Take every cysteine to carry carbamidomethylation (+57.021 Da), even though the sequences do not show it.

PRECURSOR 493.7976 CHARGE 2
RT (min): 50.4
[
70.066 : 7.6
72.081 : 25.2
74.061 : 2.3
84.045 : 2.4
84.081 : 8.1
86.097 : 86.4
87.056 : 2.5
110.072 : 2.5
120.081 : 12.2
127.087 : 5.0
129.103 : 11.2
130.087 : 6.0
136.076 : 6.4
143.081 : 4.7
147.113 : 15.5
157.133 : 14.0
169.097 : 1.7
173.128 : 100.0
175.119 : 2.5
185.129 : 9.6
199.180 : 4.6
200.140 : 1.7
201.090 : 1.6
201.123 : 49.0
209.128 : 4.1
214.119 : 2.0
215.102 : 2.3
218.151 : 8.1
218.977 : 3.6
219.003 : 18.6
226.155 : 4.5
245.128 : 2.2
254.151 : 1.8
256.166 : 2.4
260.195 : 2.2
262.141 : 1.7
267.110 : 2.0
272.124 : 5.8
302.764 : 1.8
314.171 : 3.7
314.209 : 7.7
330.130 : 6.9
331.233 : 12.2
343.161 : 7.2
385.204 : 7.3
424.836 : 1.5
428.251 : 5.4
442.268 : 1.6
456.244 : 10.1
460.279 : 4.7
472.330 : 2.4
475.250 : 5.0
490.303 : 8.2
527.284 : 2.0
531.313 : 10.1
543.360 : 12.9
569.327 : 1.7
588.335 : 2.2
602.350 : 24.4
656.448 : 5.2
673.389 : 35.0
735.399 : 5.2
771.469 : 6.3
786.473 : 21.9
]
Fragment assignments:
immonium L/I	86.10
int IA-28	157.13
a2	173.13
y1	175.12
int IA	185.13
b2	201.12
b3	314.21
y4	602.35
y5	673.39
y6	786.47
Leading candidate: SLIARDRR
Posterior probability: 0.55
Could also be: other (0.45)
Neutral mass: 985.581 Da

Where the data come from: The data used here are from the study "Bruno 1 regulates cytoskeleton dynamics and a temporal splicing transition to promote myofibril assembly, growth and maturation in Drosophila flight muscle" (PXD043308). The sample was sourced from Drosophila melanogaster. Sample details: material: flight muscle. Digestion of the proteins employed trypsin. Tandem mass spectra were obtained on Q Exactive HF by means of HCD fragmentation.